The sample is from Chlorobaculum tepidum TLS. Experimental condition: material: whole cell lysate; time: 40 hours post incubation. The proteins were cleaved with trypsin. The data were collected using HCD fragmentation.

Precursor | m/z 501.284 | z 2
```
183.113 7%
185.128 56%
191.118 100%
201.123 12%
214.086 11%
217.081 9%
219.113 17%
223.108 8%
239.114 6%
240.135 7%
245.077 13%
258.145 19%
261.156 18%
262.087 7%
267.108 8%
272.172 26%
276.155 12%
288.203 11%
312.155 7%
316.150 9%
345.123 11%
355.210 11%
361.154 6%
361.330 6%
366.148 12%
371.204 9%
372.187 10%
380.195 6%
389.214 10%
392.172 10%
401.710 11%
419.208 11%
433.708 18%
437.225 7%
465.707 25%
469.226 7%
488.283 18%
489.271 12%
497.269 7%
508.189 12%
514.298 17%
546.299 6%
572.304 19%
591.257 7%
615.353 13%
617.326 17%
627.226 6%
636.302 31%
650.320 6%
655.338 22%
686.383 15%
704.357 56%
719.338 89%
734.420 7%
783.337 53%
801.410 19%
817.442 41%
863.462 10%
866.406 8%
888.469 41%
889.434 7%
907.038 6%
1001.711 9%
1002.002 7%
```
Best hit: IALSEVQNK
How sure: confident, 99%
Could also be: nothing close
Chemical formula: C43H76N12O15
Backbone bonds with an ion: 6 of 8
Source protein: Glutamyl-tRNA reductase (hemA, Q93ST4)
Organism: Chlorobaculum tepidum
Order not fixed by the main ion series: I1-A2, N8-K9
Assigned peaks:
y2: 261.16
y3: 389.21
y4: 488.28
y5: 617.33
y6: 704.36
y7: 817.44
b2: 185.13
y3-H2O: 371.20
y3-NH3: 372.19
internal SEV: 316.15
Apparently also in the isolation window: AFM[Oxidation]M[Oxidation]NVEK, 2+, precursor 501.23. Ions: b2 219.11, y2 276.16, b3 366.15, b5 627.23, y5 636.30, y6 783.34